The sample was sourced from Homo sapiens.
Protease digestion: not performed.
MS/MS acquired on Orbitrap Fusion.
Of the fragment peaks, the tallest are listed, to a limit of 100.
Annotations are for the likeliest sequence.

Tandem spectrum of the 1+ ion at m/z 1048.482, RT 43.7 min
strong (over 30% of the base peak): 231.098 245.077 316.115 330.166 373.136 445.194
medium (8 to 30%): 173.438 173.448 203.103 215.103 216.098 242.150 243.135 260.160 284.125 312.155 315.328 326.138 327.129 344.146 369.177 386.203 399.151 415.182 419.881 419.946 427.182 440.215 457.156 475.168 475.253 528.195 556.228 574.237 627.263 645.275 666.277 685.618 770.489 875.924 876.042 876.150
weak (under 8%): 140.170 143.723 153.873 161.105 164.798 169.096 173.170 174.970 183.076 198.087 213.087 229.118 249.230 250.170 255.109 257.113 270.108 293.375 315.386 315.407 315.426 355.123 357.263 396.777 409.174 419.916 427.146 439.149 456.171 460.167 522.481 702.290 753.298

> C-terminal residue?
L/I (leucine or isoleucine).

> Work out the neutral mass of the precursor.
First m/z − 1.00728, then × 1: 1047.475 Da.

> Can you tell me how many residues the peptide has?
Residue count: 10.

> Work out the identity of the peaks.
ion	m/z
y2	260.160
y5	475.253
b2	231.098
b3	330.166
b4	445.194
b5	574.237
b6	645.275
b7	702.290
y2-H2O	242.150
y4-H2O	386.203
b5-H2O	556.228
b6-H2O	627.263
a2	203.103
internal-AGS-H2O	198.087
internal-AGS	216.098
internal-DEA	316.115
internal-EVD-H2O	326.138
internal-EVD	344.146
internal-DEAG	373.136
internal-VDEA	415.182

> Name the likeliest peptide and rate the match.
TEVDEAGSQL - secure

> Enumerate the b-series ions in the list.
b2, b3, b4, b5, b6 and b7.

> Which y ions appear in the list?
y2 and y5.